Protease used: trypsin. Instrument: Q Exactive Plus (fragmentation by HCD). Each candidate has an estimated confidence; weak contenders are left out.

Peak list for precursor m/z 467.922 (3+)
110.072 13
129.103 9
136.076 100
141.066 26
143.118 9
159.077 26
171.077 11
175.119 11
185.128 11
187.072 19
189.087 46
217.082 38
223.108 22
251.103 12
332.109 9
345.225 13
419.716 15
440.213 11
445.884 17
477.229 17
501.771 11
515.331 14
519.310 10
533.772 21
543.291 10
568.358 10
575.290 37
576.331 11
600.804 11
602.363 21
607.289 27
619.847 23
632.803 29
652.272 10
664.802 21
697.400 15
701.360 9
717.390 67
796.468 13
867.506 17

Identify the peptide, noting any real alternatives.
1. YSNGLAVEGVHKK 99%

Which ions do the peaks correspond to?
imm(H) = 110.072 | y1-H2O = 129.103 | imm(Y) = 136.076 | a2 = 223.108 | b2 = 251.103 | y10^2 = 519.310 | y5 = 568.358 | y11^2 = 576.331 | y12^2 = 619.847 | y6 = 697.400 | y7 = 796.468 | y8 = 867.506

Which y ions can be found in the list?
y5, y6, y7, y8, y10, y11 and y12.

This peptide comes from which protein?
Nicalin (CG4972, Q8MZ34), residues 348 to 360; it is shared, with other genes numbering 1.

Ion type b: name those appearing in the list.
b2.

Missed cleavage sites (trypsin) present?
1, located after K12.